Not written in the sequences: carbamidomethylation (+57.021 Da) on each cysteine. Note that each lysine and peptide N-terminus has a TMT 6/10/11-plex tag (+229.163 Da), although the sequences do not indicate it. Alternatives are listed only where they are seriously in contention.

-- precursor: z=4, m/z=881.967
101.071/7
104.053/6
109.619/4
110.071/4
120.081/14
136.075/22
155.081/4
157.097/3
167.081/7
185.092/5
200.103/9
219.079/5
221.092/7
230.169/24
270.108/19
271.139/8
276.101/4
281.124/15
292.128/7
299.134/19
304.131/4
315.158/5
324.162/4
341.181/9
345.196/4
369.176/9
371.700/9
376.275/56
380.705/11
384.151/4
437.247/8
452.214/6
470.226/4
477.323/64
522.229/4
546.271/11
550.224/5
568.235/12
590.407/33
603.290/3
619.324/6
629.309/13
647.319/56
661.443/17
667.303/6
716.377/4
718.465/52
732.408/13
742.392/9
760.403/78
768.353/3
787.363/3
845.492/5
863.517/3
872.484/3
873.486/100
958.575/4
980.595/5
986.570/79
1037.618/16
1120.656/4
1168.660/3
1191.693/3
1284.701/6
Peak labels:
mz,ion
101.071,imm. Q
104.053,imm. M
136.075,imm. Y
155.081,int PG
157.097,int GV
167.081,int PS-H2O
185.092,int PS
200.103,int AQ
221.092,int YG
230.169,cleaved tag
270.108,int PGD
271.139,int AQA
281.124,int PSN-H2O
292.128,int YGA
299.134,int PSN
345.196,b1
369.176,int PGDV
376.275,y1
384.151,int NPGD
470.226,int PGDVT
477.323,y2
546.271,b3
568.235,int PSNPGD
590.407,y3
619.324,a4
629.309,b4-H2O
647.319,b4
661.443,y4
718.465,y5
732.408,a5
742.392,b5-H2O
760.403,b5
845.492,a6
863.517,y6-H2O
873.486,b6
958.575,a7
980.595,y7
986.570,b7
1037.618,y8
1168.660,y9
1284.701,b10
Peptide candidates:
#1 DSNTILLPSNPGDVTSM[Oxidation]VAQAMGVYGALTK, very likely, 90%
#2 DSNTILLPSNPGDVTSMVAQAM[Oxidation]GVYGALTK, long shot, 10%
Too few site-determining ions to place the modification firmly.
Modifications: oxidation on M17
Molecular formula: C147[13C]8H256N36[15N]2O50S2
Theoretical neutral mass: 3523.8308 Da
Backbone bonds with an ion: 15 of 29
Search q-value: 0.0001
Source protein: Stomatin-like protein 2, mitochondrial (STOML2, Q9UJZ1)
Residues: 292-321

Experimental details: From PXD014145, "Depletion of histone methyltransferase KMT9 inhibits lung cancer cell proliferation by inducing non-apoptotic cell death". The specimen is from Homo sapiens. Enzymatic digestion was performed using trypsin. Instrument: Q Exactive (fragmentation by HCD).